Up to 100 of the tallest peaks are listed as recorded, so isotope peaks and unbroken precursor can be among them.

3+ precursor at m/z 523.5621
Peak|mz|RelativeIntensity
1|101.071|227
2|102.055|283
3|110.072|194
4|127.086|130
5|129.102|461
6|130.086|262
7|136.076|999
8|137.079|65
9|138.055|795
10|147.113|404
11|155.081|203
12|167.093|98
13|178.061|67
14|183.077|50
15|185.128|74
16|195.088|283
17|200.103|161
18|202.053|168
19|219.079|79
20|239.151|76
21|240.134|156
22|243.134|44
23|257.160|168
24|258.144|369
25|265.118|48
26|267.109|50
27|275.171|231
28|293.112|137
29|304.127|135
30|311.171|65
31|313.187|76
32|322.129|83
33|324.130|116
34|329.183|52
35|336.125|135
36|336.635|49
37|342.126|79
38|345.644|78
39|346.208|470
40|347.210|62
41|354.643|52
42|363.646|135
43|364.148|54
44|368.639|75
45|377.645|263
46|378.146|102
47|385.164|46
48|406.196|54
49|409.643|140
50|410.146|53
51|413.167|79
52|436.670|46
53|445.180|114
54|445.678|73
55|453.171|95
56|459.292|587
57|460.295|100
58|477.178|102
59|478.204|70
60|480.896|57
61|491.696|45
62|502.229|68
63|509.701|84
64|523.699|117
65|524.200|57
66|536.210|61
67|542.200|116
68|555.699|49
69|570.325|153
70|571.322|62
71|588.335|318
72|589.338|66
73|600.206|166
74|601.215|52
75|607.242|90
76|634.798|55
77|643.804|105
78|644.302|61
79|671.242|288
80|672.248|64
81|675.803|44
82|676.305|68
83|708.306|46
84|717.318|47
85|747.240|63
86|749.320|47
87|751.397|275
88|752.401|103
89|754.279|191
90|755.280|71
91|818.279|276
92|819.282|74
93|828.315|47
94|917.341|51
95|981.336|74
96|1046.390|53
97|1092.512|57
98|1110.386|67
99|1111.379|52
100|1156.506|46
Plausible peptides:
1. AM[+15.9949]GHEEM[+15.9949]YELAQK (confidence 99%)
Modified residues: oxidation on M2 and oxidation on M7
Formula: C65H101N17O24S2
Theoretical neutral mass: 1567.6647 Da
Error: -0.1 ppm
Matched intensity: 71%
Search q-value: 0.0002
Observed mass: 1567.664 Da
Residues whose order the peaks leave open: G3-H4
Interpreted peaks: 147.113 [y1], 275.171 [y2], 346.208 [y3], 459.292 [y4], 588.335 [y5], 751.397 [y6], 1156.506 [y9], 675.803 [y11²⁺], 749.320 [y12²⁺], 219.079 [b2], 542.200 [b5], 671.242 [b6], 336.125 [b6²⁺], 818.279 [b7], 409.643 [b7²⁺], 981.336 [b8], 1110.386 [b9], 555.699 [b9²⁺], 129.102 [y1-H2O], 130.086 [y1-NH3], 257.160 [y2-H2O], 258.144 [y2-NH3], 329.183 [y3-NH3], 570.325 [y5-H2O], 1092.512 [y9-CH4SO], 643.804 [y11-CH4SO²⁺], 717.318 [y12-CH4SO²⁺], 155.081 [b2-CH4SO], 478.204 [b5-CH4SO], 607.242 [b6-CH4SO], 754.279 [b7-CH4SO], 917.341 [b8-CH4SO], 1046.390 [b9-CH4SO], 502.229 [prec-CH4SO³⁺], 167.093 [GH-CO internal], 185.128 [LA internal], 195.088 [GH internal], 200.103 [AQ internal], 243.134 [EL internal], 265.118 [YE-CO internal], 267.109 [HE internal], 293.112 [YE internal], 313.187 [LAQ internal], 324.130 [GHE internal], 406.196 [YEL internal], 453.171 [GHEE internal], 101.071 [Q immonium], 102.055 [E immonium], 110.072 [H immonium], 136.076 [Y immonium], 137.079 [Y immonium 13C], 347.210 [y3 13C], 410.146 [b7²⁺ 13C], 460.295 [y4 13C], 571.322 [y5-H2O 13C], 589.338 [y5 13C], 644.302 [y11-CH4SO²⁺ 13C], 672.248 [b6 13C], 676.305 [y11²⁺ 13C], 752.401 [y6 13C], 755.280 [b7-CH4SO 13C], 819.282 [b7 13C]

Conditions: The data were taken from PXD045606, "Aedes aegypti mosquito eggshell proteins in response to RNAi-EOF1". The sample was taken from Aedes aegypti aegypti. Sample conditions: material: eggshell from mature ovarian follicles; extract: 6 M guanidine hydrochloride extraction, gel band; time: 4 days after blood meal. The protease here was trypsin. For these measurements the instrument was Q Exactive Plus.